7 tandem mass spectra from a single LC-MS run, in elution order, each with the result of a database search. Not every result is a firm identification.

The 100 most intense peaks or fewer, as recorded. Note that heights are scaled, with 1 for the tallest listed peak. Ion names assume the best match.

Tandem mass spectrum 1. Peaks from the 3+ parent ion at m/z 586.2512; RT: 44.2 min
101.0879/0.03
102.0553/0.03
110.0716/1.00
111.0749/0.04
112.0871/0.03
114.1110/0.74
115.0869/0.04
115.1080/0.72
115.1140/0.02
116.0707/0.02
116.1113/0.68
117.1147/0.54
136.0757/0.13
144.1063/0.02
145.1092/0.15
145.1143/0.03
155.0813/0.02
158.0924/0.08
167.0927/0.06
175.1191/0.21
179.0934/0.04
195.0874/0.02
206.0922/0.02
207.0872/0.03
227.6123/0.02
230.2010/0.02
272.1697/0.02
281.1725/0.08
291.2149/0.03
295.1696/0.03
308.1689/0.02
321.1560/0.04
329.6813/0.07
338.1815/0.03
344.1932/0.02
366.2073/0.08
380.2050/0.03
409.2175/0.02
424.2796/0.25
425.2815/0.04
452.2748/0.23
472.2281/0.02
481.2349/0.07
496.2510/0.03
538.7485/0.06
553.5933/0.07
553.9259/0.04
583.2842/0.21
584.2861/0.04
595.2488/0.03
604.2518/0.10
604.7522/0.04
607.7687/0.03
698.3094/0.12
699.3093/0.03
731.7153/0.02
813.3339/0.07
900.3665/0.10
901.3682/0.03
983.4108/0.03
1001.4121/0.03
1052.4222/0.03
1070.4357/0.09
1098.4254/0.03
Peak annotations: y1 +R at 175.1191, y2 +Y at 338.1815, y3 +A at 409.2175, y4 +S at 496.2510, y5 +S at 583.2842, y6 +D at 698.3094, y7 +D at 813.3339, y8 +S at 900.3665, y9 +T at 1001.4121, b3 +[+144.1021]-IGH at 452.2748, b4^2 +H at 295.1696, y1-NH3 at 158.0924, y2-NH3 at 321.1560, y9-H2O at 983.4108, y10-H3PO4 at 1070.4357, y11-H3PO4^2 at 604.2518, b5-H3PO4^2 at 329.6813, b6-H3PO4^2 at 380.2050, b8-H3PO4^2 at 481.2349, b9-H3PO4^2 at 538.7485, a1 at 230.2010, a3 at 424.2796, precursor-H3PO4^3 at 553.5933, int. GH-CO at 167.0927, int. GH at 195.0874, imm H at 110.0716, imm R-NH3 at 112.0871, imm Y at 136.0757, cleaved tag at 145.1092, tag reporter at 114.1110, tag reporter at 115.1080, tag reporter at 115.1140, tag reporter at 116.1113, tag reporter at 117.1147, imm H iso1 at 111.0749, a3 iso1 at 425.2815, precursor-H3PO4^3 iso1 at 553.9259, y5 iso1 at 584.2861, y11-H3PO4^2 iso1 at 604.7522, y6 iso1 at 699.3093, y8 iso1 at 901.3682
Possible peptides: {"[+144.1021]-IGHHS[+79.9663]TSDDSSAYR": 0.98}
Modifications: an iTRAQ 4-plex tag on the N-terminus and phosphorylation on S5
Formula: C66[13C]3H106N22[15N]O29P
Monoisotopic mass: 1755.7335 Da
Source protein: 2-oxoisovalerate dehydrogenase subunit alpha, mitochondrial (Bckdha, P50136)
Protein positions: 330-343
Observed mass: 1755.732 Da

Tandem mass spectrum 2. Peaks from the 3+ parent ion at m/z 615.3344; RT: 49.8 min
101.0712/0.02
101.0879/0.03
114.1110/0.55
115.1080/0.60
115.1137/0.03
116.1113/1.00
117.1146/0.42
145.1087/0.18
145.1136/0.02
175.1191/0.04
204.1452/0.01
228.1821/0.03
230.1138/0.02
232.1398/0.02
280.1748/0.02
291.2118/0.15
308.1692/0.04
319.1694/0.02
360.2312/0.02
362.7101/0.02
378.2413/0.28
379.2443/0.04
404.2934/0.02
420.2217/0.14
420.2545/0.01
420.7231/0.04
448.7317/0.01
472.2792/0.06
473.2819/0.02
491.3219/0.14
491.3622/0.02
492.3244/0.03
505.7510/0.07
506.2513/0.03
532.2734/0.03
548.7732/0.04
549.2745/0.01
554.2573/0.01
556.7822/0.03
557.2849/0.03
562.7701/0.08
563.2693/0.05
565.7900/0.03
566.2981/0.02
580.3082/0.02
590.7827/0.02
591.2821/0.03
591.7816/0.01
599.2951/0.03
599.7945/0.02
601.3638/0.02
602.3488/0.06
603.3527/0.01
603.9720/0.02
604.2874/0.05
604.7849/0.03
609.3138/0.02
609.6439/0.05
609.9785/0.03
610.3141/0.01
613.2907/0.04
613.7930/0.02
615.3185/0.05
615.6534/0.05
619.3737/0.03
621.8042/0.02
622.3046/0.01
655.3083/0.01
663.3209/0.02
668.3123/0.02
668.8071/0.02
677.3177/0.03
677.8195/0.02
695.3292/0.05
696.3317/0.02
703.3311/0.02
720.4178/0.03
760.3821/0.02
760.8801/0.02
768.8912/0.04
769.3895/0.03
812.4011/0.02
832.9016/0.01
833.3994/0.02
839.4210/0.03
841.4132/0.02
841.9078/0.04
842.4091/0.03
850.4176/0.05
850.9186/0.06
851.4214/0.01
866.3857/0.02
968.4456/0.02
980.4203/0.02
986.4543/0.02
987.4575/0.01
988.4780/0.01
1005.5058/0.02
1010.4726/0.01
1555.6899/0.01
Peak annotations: y1 +K[+144.1021] at 291.2118, y2 +S at 378.2413, y3 +L at 491.3219, y4 +Q at 619.3737, y5 +T at 720.4178, b1 +[+144.1021]-Y at 308.1692, b4^2 +SGK[+144.1021] at 362.7101, b5^2 +D at 420.2217, b6^2 +G at 448.7317, b7^2 +N at 505.7510, b8^2 +N at 562.7701, b9^2 +T at 613.2907, b10^2 +Q at 677.3177, y2-H2O at 360.2312, y4-H2O at 601.3638, y4-NH3 at 602.3488, y12-NH3^2 at 760.3821, b8-NH3^2 at 554.2573, b9-H2O^2 at 604.2874, b10-H2O^2 at 668.3123, b10-NH3^2 at 668.8071, a1 at 280.1748, precursor-H2O^3 at 609.3138, precursor-NH3^3 at 609.6439, int. SGK[+144.1021]D at 532.2734, cleaved tag at 145.1087, tag reporter at 114.1110, tag reporter at 115.1080, tag reporter at 115.1137, tag reporter at 116.1113, tag reporter at 117.1146, y2 iso1 at 379.2443, b5^2 iso1 at 420.7231, y3 iso1 at 492.3244, b7^2 iso1 at 506.2513, b8^2 iso1 at 563.2693, y4-NH3 iso1 at 603.3527, b9-H2O^2 iso1 at 604.7849, precursor-NH3^3 iso1 at 609.9785, precursor-NH3^3 iso2 at 610.3141, b9^2 iso1 at 613.7930, b10^2 iso1 at 677.8195, y12-NH3^2 iso1 at 760.8801
Possible peptides: {"[+144.1021]-YSGK[+144.1021]DGNNTQLSK[+144.1021]": 0.99}
Modifications: an iTRAQ 4-plex tag on the N-terminus, an iTRAQ 4-plex tag on K4 and an iTRAQ 4-plex tag on K13
Formula: C70[13C]9H130N21[15N]3O26
Monoisotopic mass: 1842.9801 Da
Source protein: Protein S100-A11 (S100a11, P50543)
Protein positions: 19-31
Observed mass: 1842.981 Da

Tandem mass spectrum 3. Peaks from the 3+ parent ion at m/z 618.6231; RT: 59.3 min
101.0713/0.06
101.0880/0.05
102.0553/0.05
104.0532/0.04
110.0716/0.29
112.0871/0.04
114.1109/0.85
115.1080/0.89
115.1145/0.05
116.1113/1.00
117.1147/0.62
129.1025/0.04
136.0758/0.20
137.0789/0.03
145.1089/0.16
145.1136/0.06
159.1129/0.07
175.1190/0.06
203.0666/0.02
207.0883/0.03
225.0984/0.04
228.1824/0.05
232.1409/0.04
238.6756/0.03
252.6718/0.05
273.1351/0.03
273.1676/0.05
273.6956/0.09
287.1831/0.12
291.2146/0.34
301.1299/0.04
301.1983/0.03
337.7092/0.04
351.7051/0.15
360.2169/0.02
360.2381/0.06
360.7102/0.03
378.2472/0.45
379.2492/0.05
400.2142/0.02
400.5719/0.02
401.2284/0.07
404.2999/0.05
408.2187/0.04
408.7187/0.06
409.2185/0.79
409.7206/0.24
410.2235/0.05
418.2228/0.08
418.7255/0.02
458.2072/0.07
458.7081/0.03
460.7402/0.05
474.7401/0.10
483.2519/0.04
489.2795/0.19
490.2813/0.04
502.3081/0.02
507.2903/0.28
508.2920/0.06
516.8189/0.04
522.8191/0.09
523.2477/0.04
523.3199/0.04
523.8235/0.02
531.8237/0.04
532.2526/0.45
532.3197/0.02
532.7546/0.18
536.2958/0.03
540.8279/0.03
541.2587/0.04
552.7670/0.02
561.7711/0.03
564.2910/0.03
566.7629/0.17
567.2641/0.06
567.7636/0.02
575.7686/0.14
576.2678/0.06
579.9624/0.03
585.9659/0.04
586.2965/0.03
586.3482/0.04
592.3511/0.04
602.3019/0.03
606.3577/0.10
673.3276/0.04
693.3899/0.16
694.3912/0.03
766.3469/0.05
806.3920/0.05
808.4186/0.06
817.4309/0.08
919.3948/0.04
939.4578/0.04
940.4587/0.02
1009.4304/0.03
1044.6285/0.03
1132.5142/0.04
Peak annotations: y1 +K[+144.1021] at 291.2146, y2 +S at 378.2472, y3 +E at 507.2903, y4 +V at 606.3577, y5 +S at 693.3899, y6 +D at 808.4186, y7 +M at 939.4578, b1 +[+144.1021]-S at 232.1409, b2^2 +K[+144.1021] at 252.6718, b5^2 +S[+79.9663]ED at 458.2072, y2-H2O at 360.2381, y3-H2O at 489.2795, b3-H3PO4^2 at 287.1831, b4-H3PO4^2 at 351.7051, b5-H3PO4 at 817.4309, b5-H3PO4^2 at 409.2185, b6-H3PO4^2 at 474.7401, b7-H3PO4^2 at 532.2526, b8-H3PO4^2 at 575.7686, precursor-H3PO4^3 at 585.9659, int. DS at 203.0666, imm E at 102.0553, imm M at 104.0532, cleaved tag at 145.1089, tag reporter at 114.1109, tag reporter at 115.1080, tag reporter at 115.1145, tag reporter at 116.1113, tag reporter at 117.1147, y2 iso1 at 379.2492, b5-H3PO4^2 iso1 at 409.7206, b5-H3PO4^2 iso2 at 410.2235, b5^2 iso1 at 458.7081, y3-H2O iso1 at 490.2813, y3 iso1 at 508.2920, b7-H3PO4^2 iso1 at 532.7546, b8-H3PO4^2 iso1 at 576.2678, precursor-H3PO4^3 iso1 at 586.2965, y5 iso1 at 694.3912, y7 iso1 at 940.4587
Possible peptides: {"[+144.1021]-SK[+144.1021]S[+79.9663]EDMDSVESK[+144.1021]": 0.95}
Modifications: an iTRAQ 4-plex tag on the N-terminus, an iTRAQ 4-plex tag on K2, phosphorylation on S3 and an iTRAQ 4-plex tag on K12
Formula: C64[13C]9H125N17[15N]3O31PS
Monoisotopic mass: 1852.8491 Da
Source protein: Activating transcription factor 7-interacting protein 1 (Atf7ip, Q7TT18)
Protein positions: 591-602
Observed mass: 1852.847 Da

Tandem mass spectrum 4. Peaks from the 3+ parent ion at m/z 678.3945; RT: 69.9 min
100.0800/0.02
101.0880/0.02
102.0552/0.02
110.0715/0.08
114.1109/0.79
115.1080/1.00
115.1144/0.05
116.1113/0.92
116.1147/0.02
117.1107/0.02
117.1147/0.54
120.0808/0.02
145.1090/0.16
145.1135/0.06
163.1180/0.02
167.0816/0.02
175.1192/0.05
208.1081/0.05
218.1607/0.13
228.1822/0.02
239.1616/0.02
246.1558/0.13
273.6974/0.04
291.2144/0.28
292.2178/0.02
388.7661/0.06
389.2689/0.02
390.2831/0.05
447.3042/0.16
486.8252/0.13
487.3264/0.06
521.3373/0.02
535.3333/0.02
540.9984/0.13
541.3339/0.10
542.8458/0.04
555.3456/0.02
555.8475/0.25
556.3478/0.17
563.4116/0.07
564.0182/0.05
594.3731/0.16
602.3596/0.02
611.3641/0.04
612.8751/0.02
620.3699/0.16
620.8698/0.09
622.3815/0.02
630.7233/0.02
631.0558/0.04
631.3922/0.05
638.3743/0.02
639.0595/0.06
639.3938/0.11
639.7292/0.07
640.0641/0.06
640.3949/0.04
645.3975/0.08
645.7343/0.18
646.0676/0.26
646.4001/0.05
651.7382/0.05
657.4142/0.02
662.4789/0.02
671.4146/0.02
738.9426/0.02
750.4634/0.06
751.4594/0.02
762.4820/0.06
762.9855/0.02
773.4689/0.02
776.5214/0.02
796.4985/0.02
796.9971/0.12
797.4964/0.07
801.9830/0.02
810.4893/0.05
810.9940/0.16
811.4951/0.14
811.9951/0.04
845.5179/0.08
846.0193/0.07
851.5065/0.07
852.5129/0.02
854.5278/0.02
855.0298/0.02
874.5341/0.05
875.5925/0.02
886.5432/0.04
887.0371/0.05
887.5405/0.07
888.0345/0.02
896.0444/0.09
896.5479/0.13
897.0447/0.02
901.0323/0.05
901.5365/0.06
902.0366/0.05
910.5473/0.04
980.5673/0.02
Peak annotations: y1 +K[+144.1021] at 291.2144, y2 +V at 390.2831, y3 +G at 447.3042, y4 +F at 594.3731, y6 +GV at 750.4634, y7 +T at 851.5065, y10^2 +K[+144.1021]K[+144.1021]Q at 762.4820, b1 +[+144.1021]-T at 246.1558, y11-H3PO4^2 at 796.9971, y12-H3PO4^2 at 845.5179, b6-H3PO4^2 at 542.8458, b9-H3PO4^2 at 671.4146, a1 at 218.1607, precursor-H3PO4^3 at 645.7343, imm F at 120.0808, cleaved tag at 145.1090, tag reporter at 114.1109, tag reporter at 115.1080, tag reporter at 115.1144, tag reporter at 116.1113, tag reporter at 116.1147, tag reporter at 117.1107, tag reporter at 117.1147, y1 iso1 at 292.2178, precursor-H3PO4^3 iso1 at 646.0676, precursor-H3PO4^3 iso2 at 646.4001, y10^2 iso1 at 762.9855, y11-H3PO4^2 iso1 at 797.4964, y12-H3PO4^2 iso1 at 846.0193, y7 iso1 at 852.5129
Possible peptides: {"[+144.1021]-TPS[+79.9663]K[+144.1021]K[+144.1021]QTGVFGVK[+144.1021]": 0.98}
Modifications: an iTRAQ 4-plex tag on the N-terminus, phosphorylation on S3, an iTRAQ 4-plex tag on K4, an iTRAQ 4-plex tag on K5 and an iTRAQ 4-plex tag on K13
Formula: C78[13C]12H154N21[15N]4O25P
Monoisotopic mass: 2032.1569 Da
Source protein: Active breakpoint cluster region-related protein (Abr, Q5SSL4)
Protein positions: 636-648
Observed mass: 2032.162 Da

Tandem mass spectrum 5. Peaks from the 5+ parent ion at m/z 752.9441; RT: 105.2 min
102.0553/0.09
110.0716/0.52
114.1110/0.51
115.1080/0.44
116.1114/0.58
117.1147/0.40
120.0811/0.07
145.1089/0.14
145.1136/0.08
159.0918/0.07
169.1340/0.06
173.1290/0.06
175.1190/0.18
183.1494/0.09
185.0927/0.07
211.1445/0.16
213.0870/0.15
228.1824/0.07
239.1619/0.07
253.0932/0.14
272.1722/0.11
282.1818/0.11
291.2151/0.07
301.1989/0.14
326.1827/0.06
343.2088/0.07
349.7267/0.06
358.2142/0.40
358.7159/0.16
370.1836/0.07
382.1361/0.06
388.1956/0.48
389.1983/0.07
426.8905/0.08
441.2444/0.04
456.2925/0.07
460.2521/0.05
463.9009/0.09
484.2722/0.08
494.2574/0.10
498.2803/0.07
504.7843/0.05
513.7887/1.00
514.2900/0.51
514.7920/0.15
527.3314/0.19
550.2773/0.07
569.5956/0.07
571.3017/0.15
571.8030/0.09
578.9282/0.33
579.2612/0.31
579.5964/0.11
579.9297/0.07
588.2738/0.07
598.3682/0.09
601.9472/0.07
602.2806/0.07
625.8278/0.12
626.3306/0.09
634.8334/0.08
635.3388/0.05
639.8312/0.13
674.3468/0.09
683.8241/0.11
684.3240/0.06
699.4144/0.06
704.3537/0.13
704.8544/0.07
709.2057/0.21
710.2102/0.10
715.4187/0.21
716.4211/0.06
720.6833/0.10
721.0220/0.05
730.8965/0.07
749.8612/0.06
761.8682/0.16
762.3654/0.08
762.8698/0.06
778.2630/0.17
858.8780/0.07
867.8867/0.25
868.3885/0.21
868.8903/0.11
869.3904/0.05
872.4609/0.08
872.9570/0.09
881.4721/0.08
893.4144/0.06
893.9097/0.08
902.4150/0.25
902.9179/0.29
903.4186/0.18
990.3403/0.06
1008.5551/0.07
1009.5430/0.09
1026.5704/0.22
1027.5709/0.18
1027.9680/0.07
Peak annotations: y1 +R at 175.1190, y2 +P at 272.1722, y6 at 715.4187, y6^2 at 358.2142, y9 +PVD at 1026.5704, y9^2 at 513.7887, y10^2 +D at 571.3017, y11^2 +H at 639.8312, y11^3 at 426.8905, y12^2 +E at 704.3537, y13^2 +D at 761.8682, b9^2 at 683.8241, y4-NH3 at 498.2803, y9-H2O at 1008.5551, y9-NH3 at 1009.5430, y9-H2O^2 at 504.7843, y16-H3PO4^2 at 902.4150, b3-H3PO4 at 388.1956, b9-H3PO4^2 at 634.8334, int. PL-CO at 183.1494, int. PD-CO at 185.0927, int. PL at 211.1445, int. PD at 213.0870, int. HD at 253.0932, int. PLA at 282.1818, int. DEH at 382.1361, int. PTSHWK[+144.1021] at 881.4721, imm E at 102.0553, imm H at 110.0716, imm W at 159.0918, cleaved tag at 145.1089, tag reporter at 114.1110, tag reporter at 115.1080, tag reporter at 116.1114, tag reporter at 117.1147, y6^2 iso1 at 358.7159, b3-H3PO4 iso1 at 389.1983, y9^2 iso1 at 514.2900, y9^2 iso2 at 514.7920, y10^2 iso1 at 571.8030, b9-H3PO4^2 iso1 at 635.3388, b9^2 iso1 at 684.3240, y12^2 iso1 at 704.8544, y6 iso1 at 716.4211, y13^2 iso1 at 762.3654, y13^2 iso2 at 762.8698, y16-H3PO4^2 iso1 at 902.9179, y16-H3PO4^2 iso2 at 903.4186, y9 iso1 at 1027.5709
Possible peptides: {"[+144.1021]-SSS[+79.9663]PTSHWK[+144.1021]PLAPDPS[+79.9663]DDEHDPVDSISRPR": 0.65, "[+144.1021]-SS[+79.9663]SPTSHWK[+144.1021]PLAPDPS[+79.9663]DDEHDPVDSISRPR": 0.15}
Positional isomers that this scan does not fully resolve.
Observed mass: 3759.684 Da

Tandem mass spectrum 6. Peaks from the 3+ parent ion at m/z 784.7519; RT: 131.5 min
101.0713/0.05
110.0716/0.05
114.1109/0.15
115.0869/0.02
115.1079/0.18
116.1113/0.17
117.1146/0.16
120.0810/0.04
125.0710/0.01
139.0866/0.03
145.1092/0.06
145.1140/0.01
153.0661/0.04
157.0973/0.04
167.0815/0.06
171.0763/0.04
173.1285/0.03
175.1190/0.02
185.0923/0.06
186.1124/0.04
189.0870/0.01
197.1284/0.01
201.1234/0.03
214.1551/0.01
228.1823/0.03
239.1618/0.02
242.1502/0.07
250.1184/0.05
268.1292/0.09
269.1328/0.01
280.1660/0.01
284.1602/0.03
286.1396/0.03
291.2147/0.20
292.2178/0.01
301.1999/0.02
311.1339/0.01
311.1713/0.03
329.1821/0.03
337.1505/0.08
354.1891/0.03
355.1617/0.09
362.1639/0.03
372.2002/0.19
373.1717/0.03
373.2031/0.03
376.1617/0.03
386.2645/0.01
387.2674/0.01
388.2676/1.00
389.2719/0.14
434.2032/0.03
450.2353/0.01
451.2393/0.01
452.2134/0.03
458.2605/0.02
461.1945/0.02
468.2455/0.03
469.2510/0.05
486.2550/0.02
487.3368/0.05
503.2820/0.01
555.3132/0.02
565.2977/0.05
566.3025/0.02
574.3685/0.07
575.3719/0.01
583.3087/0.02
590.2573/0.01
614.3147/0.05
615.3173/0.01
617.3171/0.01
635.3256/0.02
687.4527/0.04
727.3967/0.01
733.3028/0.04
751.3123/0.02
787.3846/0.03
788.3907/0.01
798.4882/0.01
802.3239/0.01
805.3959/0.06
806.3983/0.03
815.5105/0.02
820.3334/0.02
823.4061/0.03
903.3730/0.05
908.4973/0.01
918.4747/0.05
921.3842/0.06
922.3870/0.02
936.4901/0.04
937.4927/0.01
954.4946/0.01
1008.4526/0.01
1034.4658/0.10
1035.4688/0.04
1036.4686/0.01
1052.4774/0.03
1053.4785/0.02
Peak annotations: y1 +K[+144.1021] at 291.2147, y2 +P at 388.2676, y3 +V at 487.3368, y4 +S at 574.3685, y5 +L at 687.4527, y6 +Q at 815.5105, b6 at 751.3123, b9 +STI at 1052.4774, y6-NH3 at 798.4882, b3-H3PO4 at 372.2002, b4-H3PO4 at 469.2510, b6-H2O at 733.3028, b7-H2O at 820.3334, b8-H2O at 921.3842, b9-H3PO4 at 954.4946, b9-H2O at 1034.4658, int. PS-CO at 157.0973, int. PS-H2O at 167.0815, int. ST-H2O at 171.0763, int. SL-CO at 173.1285, int. PS at 185.0923, int. ST at 189.0870, int. VP at 197.1284, int. SL at 201.1234, int. LQ-CO at 214.1551, int. LQ at 242.1502, int. PST-H2O at 268.1292, int. SVP at 284.1602, int. PST at 286.1396, int. SLQ-H2O at 311.1713, int. SLQ at 329.1821, int. PSST at 373.1717, int. PSSTI at 486.2550, int. PPSSTI at 583.3087, int. PSTSLQ at 614.3147, imm Q at 101.0713, cleaved tag at 145.1092, tag reporter at 114.1109, tag reporter at 115.1079, tag reporter at 116.1113, tag reporter at 117.1146, int. PST-H2O iso1 at 269.1328, y1 iso1 at 292.2178, b3-H3PO4 iso1 at 373.2031, y2 iso1 at 389.2719, y4 iso1 at 575.3719, int. PSTSLQ iso1 at 615.3173, b8-H2O iso1 at 922.3870, b9-H2O iso1 at 1035.4688, b9-H2O iso2 at 1036.4686, b9 iso1 at 1053.4785
Possible peptides: {"[+144.1021]-ASS[+79.9663]PPSSTIPSTSLQLSVPK[+144.1021]": 0.85, "[+144.1021]-AS[+79.9663]SPPSSTIPSTSLQLSVPK[+144.1021]": 0.10}
Positional isomers that this scan does not fully resolve.
Modifications: an iTRAQ 4-plex tag on the N-terminus, phosphorylation on S3 and an iTRAQ 4-plex tag on K20
Formula: C94[13C]6H171N24[15N]2O36P
Monoisotopic mass: 2351.2229 Da
Source protein: Zinc finger protein 280C (Znf280c, Q6P3Y5)
Protein positions: 530-549
Observed mass: 2351.234 Da

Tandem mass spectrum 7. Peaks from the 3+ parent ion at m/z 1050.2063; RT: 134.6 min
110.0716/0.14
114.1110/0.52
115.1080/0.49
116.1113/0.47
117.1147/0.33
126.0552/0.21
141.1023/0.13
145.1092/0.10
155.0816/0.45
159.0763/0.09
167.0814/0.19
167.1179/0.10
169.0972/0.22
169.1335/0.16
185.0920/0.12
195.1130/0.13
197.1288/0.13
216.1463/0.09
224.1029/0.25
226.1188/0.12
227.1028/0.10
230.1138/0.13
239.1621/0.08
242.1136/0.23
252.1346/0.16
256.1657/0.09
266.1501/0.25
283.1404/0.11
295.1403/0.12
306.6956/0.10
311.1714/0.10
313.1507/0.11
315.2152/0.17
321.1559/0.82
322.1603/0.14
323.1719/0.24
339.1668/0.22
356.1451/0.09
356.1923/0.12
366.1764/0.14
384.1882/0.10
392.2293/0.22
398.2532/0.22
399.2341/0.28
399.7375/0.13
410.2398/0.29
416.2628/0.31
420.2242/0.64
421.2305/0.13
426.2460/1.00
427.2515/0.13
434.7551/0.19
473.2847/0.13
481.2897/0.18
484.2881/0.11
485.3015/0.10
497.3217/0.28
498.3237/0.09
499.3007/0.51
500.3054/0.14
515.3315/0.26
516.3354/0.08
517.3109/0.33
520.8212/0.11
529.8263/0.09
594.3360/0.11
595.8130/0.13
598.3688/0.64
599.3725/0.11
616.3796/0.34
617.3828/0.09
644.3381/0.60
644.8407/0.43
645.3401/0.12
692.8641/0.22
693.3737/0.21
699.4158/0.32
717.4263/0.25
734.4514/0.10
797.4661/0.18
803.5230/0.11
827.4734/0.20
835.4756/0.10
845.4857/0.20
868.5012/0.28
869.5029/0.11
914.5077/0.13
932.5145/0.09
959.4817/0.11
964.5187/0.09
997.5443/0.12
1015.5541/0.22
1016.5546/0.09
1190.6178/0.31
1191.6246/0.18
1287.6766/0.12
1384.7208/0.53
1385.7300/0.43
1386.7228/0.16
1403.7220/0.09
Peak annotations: y4 at 426.2460, b1 +[+144.1021]-A at 216.1463, b2 +V at 315.2152, b3 +T at 416.2628, b4 +T at 517.3109, b5 +V at 616.3796, b6 +T at 717.4263, b7 +Q at 845.4857, b8 +S at 932.5145, y6-H3PO4 at 594.3360, y8-H3PO4 at 835.4756, y9-H3PO4 at 964.5187, y11-H3PO4 at 1190.6178, y11-H3PO4^2 at 595.8130, y12-H3PO4 at 1287.6766, y12-H3PO4^2 at 644.3381, y13-H3PO4 at 1384.7208, y13-H3PO4^2 at 692.8641, b3-H2O at 398.2532, b4-H2O at 499.3007, b5-H2O at 598.3688, b6-H2O at 699.4158, b7-H2O at 827.4734, b8-H2O at 914.5077, b9-H2O at 1015.5541, int. PG at 155.0816, int. PS-H2O at 167.0814, int. PP-CO at 167.1179, int. PV-CO at 169.1335, int. PS at 185.0920, int. PP at 195.1130, int. PV at 197.1288, int. GPS-H2O at 224.1029, int. PE at 227.1028, int. TQ at 230.1138, int. GPS at 242.1136, int. PGP at 252.1346, int. PGPS at 339.1668, int. PEE at 356.1451, cleaved tag at 145.1092, tag reporter at 114.1110, tag reporter at 115.1080, tag reporter at 116.1113, tag reporter at 117.1147, y4 iso1 at 427.2515, b4-H2O iso1 at 500.3054, b5-H2O iso1 at 599.3725, b5 iso1 at 617.3828, y12-H3PO4^2 iso1 at 644.8407, y12-H3PO4^2 iso2 at 645.3401, b9-H2O iso1 at 1016.5546, y11-H3PO4 iso1 at 1191.6246, y13-H3PO4 iso1 at 1385.7300, y13-H3PO4 iso2 at 1386.7228
Possible peptides: {"[+144.1021]-AVTTVTQSTPVPGPSVPPPEELQVS[+79.9663]PGPR": 0.99}
Modifications: an iTRAQ 4-plex tag on the N-terminus and phosphorylation on S25
Formula: C133[13C]3H223N35[15N]O47P
Monoisotopic mass: 3147.5975 Da
Source protein: Host cell factor 1 (Hcfc1, Q61191)
Protein positions: 1492-1520
Observed mass: 3147.597 Da

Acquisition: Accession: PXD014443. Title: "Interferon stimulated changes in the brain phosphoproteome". The sample was obtained from Mus musculus. Sample conditions: material: primary astrocytes; extract: singly phosphorylated peptides; fraction: 2. Protein cleavage by trypsin. Analysis was carried out on Q Exactive.